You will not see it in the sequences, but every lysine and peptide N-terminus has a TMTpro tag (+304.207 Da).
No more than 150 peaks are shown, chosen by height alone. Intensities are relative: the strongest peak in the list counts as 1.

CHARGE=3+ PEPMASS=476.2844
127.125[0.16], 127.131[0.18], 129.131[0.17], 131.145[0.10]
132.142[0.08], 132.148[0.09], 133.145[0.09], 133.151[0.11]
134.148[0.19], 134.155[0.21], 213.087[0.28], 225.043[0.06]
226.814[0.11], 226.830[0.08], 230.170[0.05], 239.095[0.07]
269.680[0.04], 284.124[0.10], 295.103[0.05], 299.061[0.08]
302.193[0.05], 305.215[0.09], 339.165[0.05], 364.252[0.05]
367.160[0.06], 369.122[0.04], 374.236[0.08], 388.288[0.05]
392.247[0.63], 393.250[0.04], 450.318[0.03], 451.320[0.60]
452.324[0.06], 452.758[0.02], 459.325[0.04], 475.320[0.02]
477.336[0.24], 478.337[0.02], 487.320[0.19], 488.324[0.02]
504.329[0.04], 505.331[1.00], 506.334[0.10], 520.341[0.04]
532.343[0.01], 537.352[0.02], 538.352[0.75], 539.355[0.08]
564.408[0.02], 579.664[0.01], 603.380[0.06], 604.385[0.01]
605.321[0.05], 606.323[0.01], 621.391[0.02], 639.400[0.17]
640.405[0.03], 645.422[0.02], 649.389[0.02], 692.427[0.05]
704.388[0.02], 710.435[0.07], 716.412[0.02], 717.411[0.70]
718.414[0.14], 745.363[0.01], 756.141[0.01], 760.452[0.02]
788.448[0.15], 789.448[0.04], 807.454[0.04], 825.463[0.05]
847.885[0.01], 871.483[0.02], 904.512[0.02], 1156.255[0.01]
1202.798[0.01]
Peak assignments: 451.32 [y1] | 538.35 [y2] | 269.68 [y2²⁺] | 639.40 [y3] | 710.44 [y4] | 825.46 [y5] | 392.25 [b1] | 505.33 [b2] | 717.41 [b4] | 788.45 [b5] | 520.34 [y2-H2O] | 621.39 [y3-H2O] | 692.43 [y4-H2O] | 807.45 [y5-H2O] | 904.51 [y6-H2O] | 452.76 [y6-H2O²⁺] | 487.32 [b2-H2O] | 871.48 [b6-H2O] | 364.25 [a1] | 760.45 [a5] | 213.09 [int PD] | 284.12 [int PDA] | 305.22 [whole tag] | 127.13 [reporter ion] | 127.13 [reporter ion] | 129.13 [reporter ion] | 131.15 [reporter ion] | 132.14 [reporter ion] | 132.15 [reporter ion] | 133.15 [reporter ion] | 133.15 [reporter ion] | 134.15 [reporter ion] | 134.16 [reporter ion] | 393.25 [b1 isotope] | 452.32 [y1 isotope] | 488.32 [b2-H2O isotope] | 506.33 [b2 isotope] | 539.36 [y2 isotope] | 640.41 [y3 isotope] | 718.41 [b4 isotope] | 789.45 [b5 isotope]
Proposed peptides:
1) SIPDATSK, near certain, 99%
Molecular formula: C50[13C]14H109N11[15N]4O20
Calculated mass: 1425.8324 Da
Bond coverage: 7 of 7
Protein's organism: Bdellovibrio bacteriovorus
Precursor neutral mass: 1425.831 Da
Order taken from the database: none

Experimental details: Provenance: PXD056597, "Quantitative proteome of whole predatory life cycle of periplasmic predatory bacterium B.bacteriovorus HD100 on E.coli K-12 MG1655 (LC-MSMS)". Organism(s): Bdellovibrio bacteriovorus HD100. Sample conditions: strain: HD100 and K-12 MG1655; material: cell pellet; genotype: wild type; medium: Ca/HEPES buffer. Proteins were subjected to digestion with trypsin. Run on Orbitrap Fusion Lumos.